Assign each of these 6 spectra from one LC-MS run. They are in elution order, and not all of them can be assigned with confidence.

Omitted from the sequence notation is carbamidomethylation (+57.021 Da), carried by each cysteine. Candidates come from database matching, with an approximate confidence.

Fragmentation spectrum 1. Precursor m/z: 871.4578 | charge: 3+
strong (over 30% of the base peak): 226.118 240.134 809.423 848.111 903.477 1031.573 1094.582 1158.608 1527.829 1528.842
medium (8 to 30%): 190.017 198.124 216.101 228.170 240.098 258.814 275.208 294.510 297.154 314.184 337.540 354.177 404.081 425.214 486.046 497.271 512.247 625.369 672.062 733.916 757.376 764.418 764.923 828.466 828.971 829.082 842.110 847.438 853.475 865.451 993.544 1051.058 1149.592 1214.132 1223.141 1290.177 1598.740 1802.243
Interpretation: APQQSDVTEKPTAQVKPAETTEKK isolated at M+1
Reliability: fair
Alternatives: APQQSDVTEKPTAQ(deam)VKPAETTEKK (speculative)
Protein: Ribosomal protein bL31m N-terminal domain-containing protein (CTHT_0068300, G0SH12); Species: Chaetomium thermophilum
Fragment matches (top candidate):
275.208: y(2) +KK
903.477: y(8)
1031.573: y(9) +K
1527.829: y(14)
764.418: y(14)(2+)
828.466: y(15)(2+) +K
847.438: y(23)(3+)
297.154: b(3) +APQ
425.214: b(4) +Q
512.247: b(5) +S
1149.592: y(21)-17(2+)
865.451: p-17(3+)
354.177: internal-PQQ
497.271: internal-PTAQV
625.369: internal-PTAQVK
764.923: y(14)(2+) M+1
828.971: y(15)(2+) M+1
1528.842: y(14) M+1

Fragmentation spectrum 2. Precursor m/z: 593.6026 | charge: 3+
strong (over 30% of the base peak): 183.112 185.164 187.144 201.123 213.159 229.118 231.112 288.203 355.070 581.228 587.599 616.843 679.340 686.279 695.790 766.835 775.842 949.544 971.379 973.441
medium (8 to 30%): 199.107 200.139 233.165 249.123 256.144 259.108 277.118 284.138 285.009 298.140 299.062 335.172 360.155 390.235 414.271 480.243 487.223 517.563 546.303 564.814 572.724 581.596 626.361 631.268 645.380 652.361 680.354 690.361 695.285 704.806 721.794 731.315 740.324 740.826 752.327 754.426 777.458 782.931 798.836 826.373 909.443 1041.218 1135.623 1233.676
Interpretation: EVAAFAQFGSDLDAATK, carrying a calcium ion in place of two protons (+37.947 Da) at an undetermined site
Reliability: speculative
Alternatives: none
Fragment matches:
390.235: y(4)
631.268: y(12)(2+)
704.806: y(13)(2+) +F
740.324: y(14)(2+) +A
775.842: y(15)(2+) +A
517.563: y(15)(3+)
229.118: b(2) +EV
731.315: y(14)-18(2+)
766.835: y(15)-18(2+)
201.123: a(2)
587.599: p-18(3+)
740.826: y(14)(2+) M+1

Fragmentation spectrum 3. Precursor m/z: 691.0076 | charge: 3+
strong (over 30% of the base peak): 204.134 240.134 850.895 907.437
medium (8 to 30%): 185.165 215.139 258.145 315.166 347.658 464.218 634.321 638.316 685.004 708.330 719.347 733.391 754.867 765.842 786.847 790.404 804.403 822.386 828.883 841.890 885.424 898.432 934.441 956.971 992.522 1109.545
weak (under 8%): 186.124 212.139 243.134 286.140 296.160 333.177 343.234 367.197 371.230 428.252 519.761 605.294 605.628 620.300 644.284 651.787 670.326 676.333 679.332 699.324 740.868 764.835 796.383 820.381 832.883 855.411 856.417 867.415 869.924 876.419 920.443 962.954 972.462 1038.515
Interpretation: no peptide assigned

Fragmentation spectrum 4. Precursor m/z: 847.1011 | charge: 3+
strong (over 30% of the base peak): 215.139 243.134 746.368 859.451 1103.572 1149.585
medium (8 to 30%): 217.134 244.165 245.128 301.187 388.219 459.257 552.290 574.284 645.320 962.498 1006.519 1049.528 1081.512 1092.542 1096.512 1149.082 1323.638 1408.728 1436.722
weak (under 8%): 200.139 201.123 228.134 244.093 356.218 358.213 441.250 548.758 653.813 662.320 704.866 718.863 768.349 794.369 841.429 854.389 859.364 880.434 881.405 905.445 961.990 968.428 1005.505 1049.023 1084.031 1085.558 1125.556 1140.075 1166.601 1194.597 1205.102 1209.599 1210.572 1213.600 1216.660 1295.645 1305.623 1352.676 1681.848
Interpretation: IELSSSLQTDINLPFITADASGPK with a sodium ion in place of a proton (+21.982 Da); the site is not settled
Reliability: good
Alternatives: none
Protein: Iron-sulfur cluster biogenesis chaperone, mitochondrial (CTHT_0033740, G0S5V3); Species: Chaetomium thermophilum
Fragment matches:
244.165: y(2) +PK
301.187: y(3) +G
388.219: y(4) +S
459.257: y(5) +A
574.284: y(6) +D
645.320: y(7) +A
746.368: y(8) +T
859.451: y(9) +I
1006.519: y(10) +F
1103.572: y(11) +P
552.290: y(11)(2+)
1216.660: y(12) +L
1681.848: y(16)
841.429: y(16)(2+)
905.445: y(17)(2+) +Q
961.990: y(18)(2+) +L
1005.505: y(19)(2+) +S
1049.023: y(20)(2+) +S
1092.542: y(21)(2+) +S
1149.082: y(22)(2+) +L
1213.600: y(23)(2+) +E
243.134: b(2) +IE
356.218: b(3) +L
1096.512: b(10)
1209.599: b(11) +I
1323.638: b(12) +N
1436.722: b(13) +L
441.250: y(5)-18
1085.558: y(11)-18
1084.031: y(21)-17(2+)
1140.075: y(22)-18(2+)
1205.102: y(23)-17(2+)
1305.623: b(12)-18
215.139: a(2)
1295.645: a(12)
1408.728: a(13)
200.139: internal-IN-28
201.123: internal-LS
217.134: internal-PF-28
228.134: internal-IN
245.128: internal-PF
358.213: internal-LPF
962.498: y(18)(2+) M+1
1049.528: y(20)(2+) M+1
1149.585: y(22)(2+) M+1

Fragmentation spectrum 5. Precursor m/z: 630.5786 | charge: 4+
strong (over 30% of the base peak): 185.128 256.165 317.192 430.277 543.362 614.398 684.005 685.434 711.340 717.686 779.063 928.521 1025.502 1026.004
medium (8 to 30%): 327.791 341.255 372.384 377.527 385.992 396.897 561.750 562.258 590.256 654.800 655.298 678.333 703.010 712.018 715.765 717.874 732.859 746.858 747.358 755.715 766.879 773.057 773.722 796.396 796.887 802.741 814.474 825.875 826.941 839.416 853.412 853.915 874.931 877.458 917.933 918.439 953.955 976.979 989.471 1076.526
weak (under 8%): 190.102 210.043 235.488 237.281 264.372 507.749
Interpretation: LAALTPGFAGADIANAVNEAALIAAR and a calcium ion in place of two protons (+37.947 Da), position not fixed by the fragments
Reliability: good
Alternatives: none
Protein: Mitochondrial respiratory chain complexes assembly protein rca1-like protein (CTHT_0029080, G0S820); Species: Chaetomium thermophilum
Fragment matches:
317.192: y(3) +AAR
430.277: y(4) +I
543.362: y(5) +L
614.398: y(6) +A
685.434: y(7) +A
814.474: y(8) +E
928.521: y(9) +N
839.416: y(17)(2+)
874.931: y(18)(2+) +A
976.979: y(20)(2+) +GF
1025.502: y(21)(2+) +P
185.128: b(2) +LA
256.165: b(3) +A
766.879: y(15)-17(2+)
1026.004: y(21)(2+) M+1

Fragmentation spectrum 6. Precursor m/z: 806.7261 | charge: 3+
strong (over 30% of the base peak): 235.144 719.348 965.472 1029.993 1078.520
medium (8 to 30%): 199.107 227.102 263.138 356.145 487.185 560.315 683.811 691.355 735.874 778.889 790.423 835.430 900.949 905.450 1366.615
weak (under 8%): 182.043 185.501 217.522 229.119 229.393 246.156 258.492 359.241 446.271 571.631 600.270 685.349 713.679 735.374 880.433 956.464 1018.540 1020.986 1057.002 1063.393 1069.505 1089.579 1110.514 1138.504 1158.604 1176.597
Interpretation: unassigned

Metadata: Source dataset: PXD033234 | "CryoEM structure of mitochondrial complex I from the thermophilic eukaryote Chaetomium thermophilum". Species sampled: Thermochaetoides thermophila. Digestion protease: trypsin. MS/MS on Orbitrap Fusion Lumos, fragmentation by HCD.